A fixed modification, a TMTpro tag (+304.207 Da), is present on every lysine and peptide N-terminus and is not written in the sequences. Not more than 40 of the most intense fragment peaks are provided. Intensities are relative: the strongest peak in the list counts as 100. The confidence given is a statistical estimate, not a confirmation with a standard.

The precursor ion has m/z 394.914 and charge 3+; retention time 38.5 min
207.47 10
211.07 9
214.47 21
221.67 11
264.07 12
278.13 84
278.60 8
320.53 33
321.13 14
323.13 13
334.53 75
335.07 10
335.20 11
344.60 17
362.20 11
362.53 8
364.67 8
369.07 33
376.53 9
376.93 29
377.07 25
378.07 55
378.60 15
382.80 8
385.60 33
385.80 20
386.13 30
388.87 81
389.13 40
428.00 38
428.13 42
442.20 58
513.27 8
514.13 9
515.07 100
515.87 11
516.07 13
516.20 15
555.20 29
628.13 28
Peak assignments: 428.13 y(4)+; 214.47 y(4)++; 515.07 y(5)+; 628.13 y(6)+; 442.20 b(1)+; 221.67 b(1)++; 555.20 b(2)+; 278.13 b(2)++; 334.53 b(3)++; 378.07 b(4)++; 388.87 parent-H2O+++
Top hit: HLLSPVGR (high, 90%)
Theoretical neutral mass: 1181.7205 Da
Cleavages seen: 4 of 7
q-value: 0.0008
From protein: Sphingomyelin phosphodiesterase 4 (SMPD4, Q9NXE4)
Location: 789-796
Species: Homo sapiens

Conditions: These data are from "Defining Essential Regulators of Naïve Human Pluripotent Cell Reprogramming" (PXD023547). The sample is from Homo sapiens. The sample: material: pluripotent stem cell chromatin; extract: anti-PCGF3+5 chromatin immunoprecipitation (RIME). The proteins had been digested by trypsin. Tandem mass spectra were obtained on Orbitrap Fusion Lumos by means of CID fragmentation. MS2 resolution: low (0.5 m/z tolerance).